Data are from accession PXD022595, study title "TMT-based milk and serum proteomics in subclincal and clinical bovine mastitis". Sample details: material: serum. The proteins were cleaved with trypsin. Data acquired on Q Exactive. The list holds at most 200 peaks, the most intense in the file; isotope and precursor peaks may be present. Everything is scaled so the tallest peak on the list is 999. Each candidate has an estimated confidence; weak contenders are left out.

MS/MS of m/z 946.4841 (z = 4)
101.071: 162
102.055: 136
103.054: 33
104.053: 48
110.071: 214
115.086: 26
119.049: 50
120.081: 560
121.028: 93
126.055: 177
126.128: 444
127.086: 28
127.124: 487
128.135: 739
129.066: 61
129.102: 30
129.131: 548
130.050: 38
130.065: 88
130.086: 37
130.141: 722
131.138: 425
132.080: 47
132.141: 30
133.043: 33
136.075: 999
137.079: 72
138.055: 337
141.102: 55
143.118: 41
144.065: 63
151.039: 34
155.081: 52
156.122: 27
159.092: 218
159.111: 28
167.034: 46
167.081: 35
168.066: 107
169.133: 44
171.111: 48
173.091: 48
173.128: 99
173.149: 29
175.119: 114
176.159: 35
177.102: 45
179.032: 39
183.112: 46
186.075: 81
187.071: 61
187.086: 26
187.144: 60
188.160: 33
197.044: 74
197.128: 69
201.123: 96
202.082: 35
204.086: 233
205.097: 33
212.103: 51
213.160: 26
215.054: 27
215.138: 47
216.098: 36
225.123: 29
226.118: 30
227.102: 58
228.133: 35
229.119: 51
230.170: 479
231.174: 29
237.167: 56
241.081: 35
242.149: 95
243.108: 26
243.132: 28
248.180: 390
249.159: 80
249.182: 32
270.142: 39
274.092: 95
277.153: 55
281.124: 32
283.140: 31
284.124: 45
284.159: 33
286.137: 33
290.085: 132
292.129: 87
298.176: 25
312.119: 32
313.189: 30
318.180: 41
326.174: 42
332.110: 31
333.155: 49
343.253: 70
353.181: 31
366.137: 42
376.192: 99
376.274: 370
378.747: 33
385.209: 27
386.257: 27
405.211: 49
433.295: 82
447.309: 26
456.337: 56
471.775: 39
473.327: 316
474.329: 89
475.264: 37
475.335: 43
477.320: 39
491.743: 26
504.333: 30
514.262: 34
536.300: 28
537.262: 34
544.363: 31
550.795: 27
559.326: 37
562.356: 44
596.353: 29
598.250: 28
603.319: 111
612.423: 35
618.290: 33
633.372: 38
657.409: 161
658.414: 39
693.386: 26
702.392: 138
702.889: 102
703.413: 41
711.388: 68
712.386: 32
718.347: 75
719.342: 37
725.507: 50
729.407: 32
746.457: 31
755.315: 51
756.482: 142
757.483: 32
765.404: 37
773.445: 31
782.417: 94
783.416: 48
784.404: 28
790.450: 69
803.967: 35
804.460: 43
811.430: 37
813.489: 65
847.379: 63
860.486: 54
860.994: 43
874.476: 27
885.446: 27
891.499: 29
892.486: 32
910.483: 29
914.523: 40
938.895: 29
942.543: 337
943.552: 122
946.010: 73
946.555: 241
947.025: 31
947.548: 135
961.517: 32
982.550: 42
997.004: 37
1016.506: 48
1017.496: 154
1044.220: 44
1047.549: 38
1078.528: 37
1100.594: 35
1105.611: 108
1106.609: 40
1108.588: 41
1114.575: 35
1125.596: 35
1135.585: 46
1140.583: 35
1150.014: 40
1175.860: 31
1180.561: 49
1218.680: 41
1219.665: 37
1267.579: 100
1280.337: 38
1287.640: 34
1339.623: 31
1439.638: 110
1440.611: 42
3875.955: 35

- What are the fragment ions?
  175.119	y_1 +R
376.192	y_3 +SN
475.264	y_4 +V
603.319	y_5 +Q
718.347	y_6 +D
847.379	y_7 +E
1017.496	y_9 +GL
1180.561	y_10 +Y
1267.579	y_11 +S
1439.638	y_13 +GD
343.253	b_1 +[+229.1629]-I
456.337	b_2 +I
657.409	b_4 +SN
756.482	b_5 +V
813.489	b_6 +G
942.543	b_7 +E
1105.611	b_8 +Y
1218.680	b_9 +L
286.137	VGE internal
318.180	GFL internal
333.155	QGF internal
405.211	YLQ internal
101.071	imm. Q
102.055	imm. E
120.081	imm. F
136.075	imm. Y
230.170	whole tag
126.128	reporter
127.124	reporter
128.135	reporter
129.131	reporter
130.141	reporter
131.138	reporter
132.141	reporter M+1
137.079	imm. Y M+1
231.174	whole tag M+1
658.414	b_4 M+1
757.483	b_5 M+1
943.552	b_7 M+1
1106.609	b_8 M+1

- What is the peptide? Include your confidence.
  [+229.1629]-IISNVGEYLQGFLYQIYLGDSYGLEDQVSNR (prob. 99%)

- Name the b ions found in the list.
  b1, b2, b4, b5, b6, b7, b8 and b9.

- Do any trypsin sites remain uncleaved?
  Missed cleavages: none.

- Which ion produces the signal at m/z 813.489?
  The identity of the m/z 813.489 peak is b_6: the first 6 residues (IISNVG), charge 1+.